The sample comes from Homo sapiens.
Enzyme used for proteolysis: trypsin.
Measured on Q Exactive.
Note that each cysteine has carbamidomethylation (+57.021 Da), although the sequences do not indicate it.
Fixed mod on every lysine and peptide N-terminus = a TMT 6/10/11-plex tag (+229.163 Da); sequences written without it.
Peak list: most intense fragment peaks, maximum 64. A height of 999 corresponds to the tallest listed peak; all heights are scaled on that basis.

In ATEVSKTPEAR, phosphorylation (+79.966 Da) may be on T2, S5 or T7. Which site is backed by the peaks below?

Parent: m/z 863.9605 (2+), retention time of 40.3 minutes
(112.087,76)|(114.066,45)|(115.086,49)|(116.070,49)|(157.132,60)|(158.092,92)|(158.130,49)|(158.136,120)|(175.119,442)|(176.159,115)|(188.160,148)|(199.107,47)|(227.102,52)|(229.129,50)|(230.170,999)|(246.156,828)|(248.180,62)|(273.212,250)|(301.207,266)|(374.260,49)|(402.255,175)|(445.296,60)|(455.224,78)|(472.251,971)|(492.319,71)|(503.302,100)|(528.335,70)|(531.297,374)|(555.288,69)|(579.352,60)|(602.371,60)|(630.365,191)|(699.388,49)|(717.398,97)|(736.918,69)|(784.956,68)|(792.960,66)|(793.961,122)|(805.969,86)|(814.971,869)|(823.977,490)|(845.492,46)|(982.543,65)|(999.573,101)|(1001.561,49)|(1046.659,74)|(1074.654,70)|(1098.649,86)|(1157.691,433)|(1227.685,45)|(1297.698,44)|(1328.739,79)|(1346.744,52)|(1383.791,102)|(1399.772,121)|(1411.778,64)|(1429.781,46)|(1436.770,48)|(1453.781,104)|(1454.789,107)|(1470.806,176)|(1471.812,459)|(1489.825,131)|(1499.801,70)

Site assignment: T7 (ATEVSKT[Phospho]PEAR). A modification at T7 accounts for b5 at 717.398 and b6 at 1074.654, whereas one at S5 does not. T7 fits b2 at 402.255, b3 at 531.297 and b4 at 630.365; the alternative, T2, fails to.

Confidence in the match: very high, 99%
Assigned peaks: cleaved tag at 230.170 | y4 at 472.251 | precursor-H3PO4^2 at 814.971 | y2 at 246.156 | y1 at 175.119 | b7-H3PO4 at 1157.691 | b3 at 531.297 | b1 at 301.207 | a1 at 273.212 | b4 at 630.365 | b2 at 402.255 | b9-H3PO4 at 1383.791 | y7-H3PO4 at 999.573 | a3 at 503.302 | b5 at 717.398 | y1-NH3 at 158.092 | y8-H3PO4 at 1098.649 | y10-H3PO4 at 1328.739 | y4-NH3 at 455.224 | Imm-R-NH3 at 112.087 | a6 at 1046.659 | b6 at 1074.654 | y5-H3PO4 at 555.288 | int. SK at 445.296 | a4 at 602.371 | b7-H3PO4^2 at 579.352 | int. PE at 227.102 | y2-NH3 at 229.129 | a2 at 374.260 | b5-H2O at 699.388 | int. PE-CO at 199.107 | y9-H3PO4 at 1227.685